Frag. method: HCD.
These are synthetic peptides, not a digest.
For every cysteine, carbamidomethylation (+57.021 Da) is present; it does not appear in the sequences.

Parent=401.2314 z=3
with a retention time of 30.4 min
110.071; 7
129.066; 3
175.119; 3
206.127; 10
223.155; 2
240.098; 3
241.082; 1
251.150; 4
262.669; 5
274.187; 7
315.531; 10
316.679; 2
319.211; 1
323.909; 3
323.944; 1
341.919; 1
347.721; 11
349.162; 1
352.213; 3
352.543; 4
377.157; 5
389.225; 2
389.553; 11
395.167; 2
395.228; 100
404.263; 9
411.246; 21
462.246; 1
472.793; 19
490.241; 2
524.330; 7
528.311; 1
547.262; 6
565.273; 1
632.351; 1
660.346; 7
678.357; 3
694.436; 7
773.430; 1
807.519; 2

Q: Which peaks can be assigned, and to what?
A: 110.07 (imm(H)); 175.12 (y1); 206.13 (y3++); 223.16 (int. HL-CO); 240.10 (b2-H2O); 241.08 (b2-NH3); 251.15 (int. HL); 262.67 (y4++); 274.19 (y2); 315.53 (y8+++); 319.21 (y5++); 347.72 (y6++); 377.16 (b3-H2O); 395.17 (b3); 395.23 (parent-H2O+++); 404.26 (y7++); 411.25 (y3); 472.79 (y8++); 490.24 (b4-H2O); 524.33 (y4); 528.31 (y9-NH3++); 547.26 (b5-H2O); 565.27 (b5); 660.35 (b6-H2O); 678.36 (b6); 694.44 (y6); 773.43 (b7-H2O); 807.52 (y7)

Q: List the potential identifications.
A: EQHLGLLHVR
Est. probability: 0.99